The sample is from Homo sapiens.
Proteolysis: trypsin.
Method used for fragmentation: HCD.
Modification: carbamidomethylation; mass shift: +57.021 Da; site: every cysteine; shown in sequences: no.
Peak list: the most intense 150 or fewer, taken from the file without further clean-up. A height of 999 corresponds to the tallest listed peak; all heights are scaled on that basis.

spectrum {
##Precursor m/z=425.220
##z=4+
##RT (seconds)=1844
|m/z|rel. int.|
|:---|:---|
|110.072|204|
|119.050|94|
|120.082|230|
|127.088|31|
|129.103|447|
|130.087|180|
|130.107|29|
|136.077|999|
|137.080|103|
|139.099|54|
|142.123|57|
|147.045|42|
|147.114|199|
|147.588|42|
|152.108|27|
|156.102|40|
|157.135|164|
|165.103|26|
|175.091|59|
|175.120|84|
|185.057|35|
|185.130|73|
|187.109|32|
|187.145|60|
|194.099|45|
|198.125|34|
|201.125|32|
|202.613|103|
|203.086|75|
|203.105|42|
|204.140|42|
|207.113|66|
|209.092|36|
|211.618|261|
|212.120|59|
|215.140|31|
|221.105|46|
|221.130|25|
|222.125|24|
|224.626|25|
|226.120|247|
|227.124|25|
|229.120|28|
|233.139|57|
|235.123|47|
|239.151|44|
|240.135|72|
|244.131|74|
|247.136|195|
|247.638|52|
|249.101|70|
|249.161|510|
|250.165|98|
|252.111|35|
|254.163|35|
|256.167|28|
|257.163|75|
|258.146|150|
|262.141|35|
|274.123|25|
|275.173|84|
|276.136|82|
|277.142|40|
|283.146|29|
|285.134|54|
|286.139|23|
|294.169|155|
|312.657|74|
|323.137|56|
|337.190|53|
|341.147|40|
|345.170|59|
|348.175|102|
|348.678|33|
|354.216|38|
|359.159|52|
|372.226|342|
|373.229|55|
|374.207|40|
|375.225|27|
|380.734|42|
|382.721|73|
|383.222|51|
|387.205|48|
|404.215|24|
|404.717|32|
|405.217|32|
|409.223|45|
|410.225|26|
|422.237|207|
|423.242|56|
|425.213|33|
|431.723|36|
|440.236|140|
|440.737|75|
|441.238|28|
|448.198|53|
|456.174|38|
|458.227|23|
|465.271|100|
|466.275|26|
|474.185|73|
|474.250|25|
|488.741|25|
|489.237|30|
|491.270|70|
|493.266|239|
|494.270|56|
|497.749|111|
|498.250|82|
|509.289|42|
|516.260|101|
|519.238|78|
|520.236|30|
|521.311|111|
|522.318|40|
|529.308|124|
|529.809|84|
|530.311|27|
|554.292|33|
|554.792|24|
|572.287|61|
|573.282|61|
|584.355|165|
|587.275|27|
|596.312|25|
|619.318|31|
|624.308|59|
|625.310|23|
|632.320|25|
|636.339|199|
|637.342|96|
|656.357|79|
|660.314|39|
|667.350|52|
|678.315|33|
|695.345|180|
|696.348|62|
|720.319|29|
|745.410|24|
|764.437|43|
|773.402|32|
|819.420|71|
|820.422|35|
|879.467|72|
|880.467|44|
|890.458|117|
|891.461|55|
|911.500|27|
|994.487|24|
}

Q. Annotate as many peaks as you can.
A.
imm H 110.07
imm F 120.08
y1-H2O 129.10
y1-NH3 130.09
y1-H2O iso1 130.11
imm Y 136.08
imm Y iso1 137.08
y1 147.11
b2^2 147.59
int. AI-CO 157.14
int. AM-CO 175.09
int. AI 185.13
int. PQ-CO 198.13
b3-H2O^2 202.61
int. AM 203.09
b3-NH3^2 203.11
b3^2 211.62
b3^2 iso1 212.12
int. PQ 226.12
int. PQ iso1 227.12
b4^2 247.14
b4^2 iso1 247.64
int. AIA 256.17
y2-H2O 257.16
y2-NH3 258.15
int. AMA 274.12
y2 275.17
int. FH 285.13
int. FH iso1 286.14
b2 294.17
b5^2 312.66
b6^2 348.18
b6^2 iso1 348.68
y3-H2O 354.22
y3 372.23
y3 iso1 373.23
b3-H2O 404.22
b7^2 404.72
b7^2 iso1 405.22
b8-NH3^2 431.72
b8^2 440.24
b8^2 iso1 440.74
b8^2 iso2 441.24
int. YFH 448.20
a4 465.27
a4 iso1 466.28
b4 493.27
b4 iso1 494.27
y4 509.29
int. AYFH 519.24
a5 596.31
b5 624.31
b5 iso1 625.31
y5 656.36
a6 667.35
b6-NH3 678.32
b6 695.35
b6 iso1 696.35
y6 819.42
y6 iso1 820.42
b8 879.47
b8 iso1 880.47
y7 890.46
y7 iso1 891.46

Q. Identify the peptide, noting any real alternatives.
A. {"RHQAMAIAYFHPQK": "very likely"}

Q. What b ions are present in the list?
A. b2, b3, b4, b5, b6, b7 and b8.

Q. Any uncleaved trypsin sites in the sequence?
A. 1 in total, after R1.